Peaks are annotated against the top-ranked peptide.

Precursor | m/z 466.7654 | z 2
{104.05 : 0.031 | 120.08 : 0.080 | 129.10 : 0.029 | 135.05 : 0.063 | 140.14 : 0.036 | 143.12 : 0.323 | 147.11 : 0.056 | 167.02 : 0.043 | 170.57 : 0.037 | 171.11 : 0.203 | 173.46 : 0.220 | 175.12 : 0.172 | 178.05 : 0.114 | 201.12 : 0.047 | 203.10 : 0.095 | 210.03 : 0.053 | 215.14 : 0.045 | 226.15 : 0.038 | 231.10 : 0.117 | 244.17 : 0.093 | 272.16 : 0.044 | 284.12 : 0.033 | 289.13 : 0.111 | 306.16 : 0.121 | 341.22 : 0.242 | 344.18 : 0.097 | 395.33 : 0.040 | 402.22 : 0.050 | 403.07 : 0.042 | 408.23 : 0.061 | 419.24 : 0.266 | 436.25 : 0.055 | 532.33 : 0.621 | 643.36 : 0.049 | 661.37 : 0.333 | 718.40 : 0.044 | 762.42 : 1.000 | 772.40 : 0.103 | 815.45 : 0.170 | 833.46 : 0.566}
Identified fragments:
762.42 y6
532.33 y4
833.46 y7
661.37 y5
143.12 a2
419.24 y3
171.11 b2
175.12 y1
815.45 y7-H2O
306.16 y2
231.10 internal TE
289.13 y2-NH3
344.18 internal TEL
203.10 internal TE-CO
244.17 a3
408.23 y7-H2O++
402.22 y3-NH3
643.36 y5-H2O
272.16 b3
104.05 Imm-M
Ranking:
  VATELIMR: 99%
Mods: none | Molecular formula: C40H73N11O12S | Calculated mass: 931.5161 Da | Mass error: +0.2 ppm | Intensity explained: 76% | Bonds covered: 7 of 7 | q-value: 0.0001 | Species: Homo sapiens | Observed mass: 931.516 Da | Order not fixed by the main ion series: none

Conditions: The sample analysed here came from Homo sapiens. The protein sample was treated with trypsin for digestion. Fragmentation was carried out by HCD.